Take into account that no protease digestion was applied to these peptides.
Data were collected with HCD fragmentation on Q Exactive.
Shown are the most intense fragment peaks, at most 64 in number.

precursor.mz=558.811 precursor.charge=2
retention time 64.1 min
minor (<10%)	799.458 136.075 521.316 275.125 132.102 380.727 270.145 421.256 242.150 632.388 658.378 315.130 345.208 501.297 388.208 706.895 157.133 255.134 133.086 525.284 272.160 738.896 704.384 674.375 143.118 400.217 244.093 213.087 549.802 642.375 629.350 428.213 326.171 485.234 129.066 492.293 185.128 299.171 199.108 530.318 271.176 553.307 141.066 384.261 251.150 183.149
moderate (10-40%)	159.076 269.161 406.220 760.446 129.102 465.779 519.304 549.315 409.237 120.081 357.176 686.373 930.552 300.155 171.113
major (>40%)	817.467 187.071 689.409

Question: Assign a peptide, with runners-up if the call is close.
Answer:
  DALGAGILHHL (99%)

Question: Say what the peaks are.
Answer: [(132.102, "y1"), (269.161, "y2"), (406.220, "y3"), (519.304, "y4"), (632.388, "y5"), (689.409, "y6"), (345.208, "y6++"), (760.446, "y7"), (380.727, "y7++"), (817.467, "y8"), (409.237, "y8++"), (930.552, "y9"), (465.779, "y9++"), (501.297, "y10++"), (187.071, "b2"), (300.155, "b3"), (357.176, "b4"), (428.213, "b5"), (485.234, "b6"), (251.150, "y2-H2O"), (388.208, "y3-H2O"), (159.076, "a2"), (272.160, "a3"), (400.217, "a5"), (549.802, "precursor-H2O++"), (129.066, "GA internal"), (143.118, "LG-CO internal"), (157.133, "AL-CO internal"), (171.113, "LG internal"), (185.128, "AL internal"), (242.150, "ALG internal"), (275.125, "HH internal"), (299.171, "LGAG internal"), (421.256, "GILH internal")]

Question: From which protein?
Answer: Neutral amino acid transporter A (SLC1A4, P43007), residues 467 to 477.

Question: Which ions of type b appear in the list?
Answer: b2, b3, b4, b5 and b6.

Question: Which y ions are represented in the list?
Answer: y1, y2, y3, y4, y5, y6, y7, y8, y9 and y10.

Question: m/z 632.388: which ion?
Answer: Peak at m/z 632.388, assigned y5: the last 5 residues (ILHHL), charge 1+.